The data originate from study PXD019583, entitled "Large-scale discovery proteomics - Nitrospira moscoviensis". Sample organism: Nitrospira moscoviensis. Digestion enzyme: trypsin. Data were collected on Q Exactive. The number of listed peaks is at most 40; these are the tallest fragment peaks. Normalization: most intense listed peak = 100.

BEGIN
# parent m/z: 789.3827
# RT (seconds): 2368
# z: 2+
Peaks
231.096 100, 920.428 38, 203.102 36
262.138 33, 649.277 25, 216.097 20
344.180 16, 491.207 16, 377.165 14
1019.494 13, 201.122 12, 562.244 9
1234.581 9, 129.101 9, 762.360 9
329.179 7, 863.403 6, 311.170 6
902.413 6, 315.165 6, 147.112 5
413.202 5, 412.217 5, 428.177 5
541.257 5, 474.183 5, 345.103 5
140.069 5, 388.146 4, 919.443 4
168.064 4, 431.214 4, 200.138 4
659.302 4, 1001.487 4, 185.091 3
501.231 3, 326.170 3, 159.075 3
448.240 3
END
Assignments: 147.112: y1+, 262.138: y2+, 377.165: y3+, 491.207: y4+, 562.244: y5+, 649.277: y6+, 762.360: y7+, 863.403: y8+, 920.428: y9+, 1019.494: y10+, 1234.581: y12+, 231.096: b2+, 344.180: b3+, 431.214: b4+, 129.101: y1-H2O+, 474.183: y4-NH3+, 902.413: y9-H2O+, 1001.487: y10-H2O+, 326.170: b3-H2O+, 413.202: b4-H2O+, 541.257: b5-H2O+, 203.102: a2+, 159.075: internal-GT, 201.122: internal-IS, 216.097: internal-SQ, 311.170: internal-ISQ-H2O, 315.165: internal-SQV, 329.179: internal-ISQ, 345.103: internal-NN(+0.98)D, 388.146: internal-SANN(+0.98)
ID: TEISQVGTISANN(+0.98)DK
Chance of being right: 0.98
Mods: deamidation on N13
Elemental formula: C64H108N18O28
Monoisotopic mass: 1576.7580 Da
Precursor mass error: -4.6 ppm
Explained intensity: 91%
Cleavages seen: 13 of 14
Source protein: Chaperonin GroEL (groEL, A0A0K2G9S5)
Neutral mass: 1576.751 Da
Residues the ladder does not order: T1-E2